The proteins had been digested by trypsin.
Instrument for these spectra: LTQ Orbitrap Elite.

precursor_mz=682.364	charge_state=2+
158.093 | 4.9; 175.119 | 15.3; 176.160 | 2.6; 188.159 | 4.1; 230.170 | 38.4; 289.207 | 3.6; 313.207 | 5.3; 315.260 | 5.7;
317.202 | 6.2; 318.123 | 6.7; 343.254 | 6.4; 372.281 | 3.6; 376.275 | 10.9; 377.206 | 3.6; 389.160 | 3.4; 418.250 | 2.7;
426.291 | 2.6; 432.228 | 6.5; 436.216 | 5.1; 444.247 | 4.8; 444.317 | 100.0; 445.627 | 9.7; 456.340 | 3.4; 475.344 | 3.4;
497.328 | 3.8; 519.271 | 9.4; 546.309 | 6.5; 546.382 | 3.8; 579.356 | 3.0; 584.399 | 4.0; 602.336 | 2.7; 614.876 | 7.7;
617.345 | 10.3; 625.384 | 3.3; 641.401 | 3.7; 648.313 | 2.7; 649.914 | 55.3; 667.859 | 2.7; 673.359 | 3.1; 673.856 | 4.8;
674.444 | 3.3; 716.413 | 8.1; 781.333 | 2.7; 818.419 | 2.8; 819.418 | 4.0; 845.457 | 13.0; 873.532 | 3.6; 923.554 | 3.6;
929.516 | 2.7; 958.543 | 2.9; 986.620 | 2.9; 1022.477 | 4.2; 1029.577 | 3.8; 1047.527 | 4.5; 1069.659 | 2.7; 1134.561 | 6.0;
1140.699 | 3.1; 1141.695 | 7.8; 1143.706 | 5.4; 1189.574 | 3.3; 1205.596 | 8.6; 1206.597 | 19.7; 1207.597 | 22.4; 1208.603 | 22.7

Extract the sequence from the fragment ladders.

With a charge of 2+, the precursor at m/z 682.364 amounts to 1362.713 Da as a neutral molecule.

y ions: C-terminus first, starting mass water plus a proton (19.018):
y1 175.119: +156.101 = R
y? 519.271: +344.152 = residues left unassigned
y? 648.313: +129.042 = E
y? 818.419: +170.106 = maybe A + V, or G + L/I; order not shown
y? 1047.527: +229.108 = maybe Q + T; order not shown
From the last y ion to the intact peptide (MH+): 316.19 = S with the terminal +229.16

b-ion ladder, read starting at the N-terminus, from a single proton (1.007):
b1 317.202: +316.195 = S with the terminal +229.16
b2 418.250: +101.048 = T
b3 546.309: +128.059 = Q
b4 617.345: +71.036 = A
b5 716.413: +99.068 = V
b6 845.457: +129.044 = E
b7 958.543: +113.086 = L/I
b8 1029.577: +71.034 = A
Spacing between the final b ion and MH+ minus water: 316.13 = maybe C(+57.02) + R; order not shown

From b 1029.577, y 175.119 and the neutral mass: 160.03 = C(+57.02)

matched_peptide = [TMT6plex]-STQAVELAC[Carbamidomethyl]R; calculated_mass = 1362.713 Da. The ladders do not distinguish L from I.

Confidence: 99%
Ion assignments:
y1-NH3: 158.093
y1: 175.119
cleaved tag: 230.170
a1: 289.207
b1: 317.202
y2-NH3: 318.123
y3-NH3: 389.160
b2: 418.250
y4: 519.271
b3: 546.309
b4: 617.345
y5: 648.313
prec-H2O++: 673.359
prec-NH3++: 673.856
b5: 716.413
y7: 818.419
b6: 845.457
b7: 958.543
b8: 1029.577
y9: 1047.527